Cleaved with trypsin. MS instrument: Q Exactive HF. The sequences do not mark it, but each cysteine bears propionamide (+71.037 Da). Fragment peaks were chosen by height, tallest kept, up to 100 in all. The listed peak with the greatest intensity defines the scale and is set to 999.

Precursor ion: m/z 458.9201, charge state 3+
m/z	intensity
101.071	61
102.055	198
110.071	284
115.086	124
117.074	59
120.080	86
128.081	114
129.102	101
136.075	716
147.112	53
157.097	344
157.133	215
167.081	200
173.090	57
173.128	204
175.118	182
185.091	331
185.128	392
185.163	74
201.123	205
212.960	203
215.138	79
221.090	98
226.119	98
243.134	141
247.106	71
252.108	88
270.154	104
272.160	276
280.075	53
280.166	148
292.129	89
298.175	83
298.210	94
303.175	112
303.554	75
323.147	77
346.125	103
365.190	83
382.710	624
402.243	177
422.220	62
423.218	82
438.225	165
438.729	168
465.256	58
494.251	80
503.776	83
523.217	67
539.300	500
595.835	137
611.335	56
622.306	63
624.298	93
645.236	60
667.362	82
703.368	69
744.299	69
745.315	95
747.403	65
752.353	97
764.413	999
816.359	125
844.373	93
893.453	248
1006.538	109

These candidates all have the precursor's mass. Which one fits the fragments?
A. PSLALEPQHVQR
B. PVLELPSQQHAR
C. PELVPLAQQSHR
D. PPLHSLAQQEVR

A
Matched b and y ion counts: 15 for A, 1 for B, 1 for C and 1 for D.

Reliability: confident
Matched peaks: [(101.07, "Imm-Q"), (102.06, "Imm-E"), (110.07, "Imm-H"), (157.10, "a2"), (157.13, "internal LA-28"), (167.08, "b2-18"), (173.13, "internal SL-28"), (175.12, "y1"), (185.09, "b2"), (185.13, "internal LA"), (201.12, "internal SL"), (215.14, "internal LE-28"), (226.12, "internal PQ"), (243.13, "internal LE"), (270.15, "y4^2"), (272.16, "internal SLA"), (280.17, "b3-18"), (298.18, "b3"), (298.21, "internal LAL"), (303.18, "y2"), (365.19, "internal QHV"), (382.71, "y6^2"), (402.24, "y3"), (438.23, "y7-18^2"), (438.73, "y7-18^2 isotope"), (503.78, "y8^2"), (539.30, "y4"), (595.84, "y10^2"), (611.34, "b6"), (667.36, "y5"), (764.41, "y6"), (893.45, "y7"), (1006.54, "y8")]